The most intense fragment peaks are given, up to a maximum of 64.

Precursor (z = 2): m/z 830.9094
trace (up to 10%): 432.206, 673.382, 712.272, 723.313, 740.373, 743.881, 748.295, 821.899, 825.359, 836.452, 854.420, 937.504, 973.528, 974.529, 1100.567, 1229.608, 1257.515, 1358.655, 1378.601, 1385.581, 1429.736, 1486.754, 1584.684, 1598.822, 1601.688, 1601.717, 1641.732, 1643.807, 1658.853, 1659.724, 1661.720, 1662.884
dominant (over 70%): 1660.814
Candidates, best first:
  SSKEEYTYENGLLK - 99%
Modified residues: none | Formula: C73H113N17O27 | Precursor mass error: +3.0 ppm | Matched intensity: 75% | Backbone bonds with an ion: 7 of 13 | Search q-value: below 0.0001 | From protein: Teneurin-like YD-shell domain-containing protein (D1632_10710, A0A3M7LBY0) | Neutral mass: 1659.804 Da
Peak annotations:
m/z 673.382: y6+
m/z 836.452: y7+
m/z 937.504: y8+
m/z 1100.567: y9+
m/z 1229.608: y10+
m/z 1358.655: y11+
m/z 1486.754: y12+
m/z 743.881: y12++
m/z 432.206: b4+
m/z 825.359: b7+
m/z 821.899: p-H2O++
m/z 1660.814: p+

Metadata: The sample comes from Chryseobacterium nematophagum. Conditions of this sample: material: culture supernatant (secreted proteins); genotype: wild type; time: overnight culture; extract: TCA precipitation. Protease used: trypsin. Tandem mass spectra were obtained on timsTOF HT.